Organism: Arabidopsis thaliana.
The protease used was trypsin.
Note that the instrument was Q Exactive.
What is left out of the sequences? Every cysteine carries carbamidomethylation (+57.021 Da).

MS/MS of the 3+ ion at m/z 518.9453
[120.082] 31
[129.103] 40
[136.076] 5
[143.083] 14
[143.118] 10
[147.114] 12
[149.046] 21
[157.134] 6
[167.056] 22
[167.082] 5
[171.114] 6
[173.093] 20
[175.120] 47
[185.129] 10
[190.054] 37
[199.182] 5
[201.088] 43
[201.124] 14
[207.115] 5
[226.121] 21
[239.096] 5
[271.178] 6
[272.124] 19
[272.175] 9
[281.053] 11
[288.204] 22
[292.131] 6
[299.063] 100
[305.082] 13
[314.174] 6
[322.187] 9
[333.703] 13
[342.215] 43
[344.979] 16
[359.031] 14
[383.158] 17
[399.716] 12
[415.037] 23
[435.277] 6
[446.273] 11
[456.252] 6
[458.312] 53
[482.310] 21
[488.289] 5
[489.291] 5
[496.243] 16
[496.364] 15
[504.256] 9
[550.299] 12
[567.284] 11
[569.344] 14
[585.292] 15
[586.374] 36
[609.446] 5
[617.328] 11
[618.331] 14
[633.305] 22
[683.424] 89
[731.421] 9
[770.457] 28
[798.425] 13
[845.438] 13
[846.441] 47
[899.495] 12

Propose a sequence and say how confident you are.
EAAELAAESPQGILR (confidence 0.99)

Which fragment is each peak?
143.083 (int AA) | 143.118 (int GI-CO) | 157.134 (int LA-CO) | 171.114 (int GI) | 173.093 (a2) | 175.120 (y1) | 185.129 (int LA) | 201.088 (b2) | 226.121 (int PQ) | 271.178 (y2-NH3) | 272.124 (b3) | 288.204 (y2) | 314.174 (int AEL) | 333.703 (y6-NH3++) | 342.215 (y6++) | 383.158 (b4-H2O) | 458.312 (y4) | 496.243 (b5-H2O) | 567.284 (b6-H2O) | 569.344 (y5-NH3) | 585.292 (b6) | 586.374 (y5) | 683.424 (y6) | 770.457 (y7) | 899.495 (y8)

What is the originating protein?
Clathrin heavy chain 1 (CHC1, Q0WNJ6), residues 392 to 406; it is shared, with other genes numbering 3.

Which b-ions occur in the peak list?
b2, b3 and b6.

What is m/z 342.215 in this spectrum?
m/z 342.215 corresponds to y6++, i.e. the last 6 residues (PQGILR), charge 2+.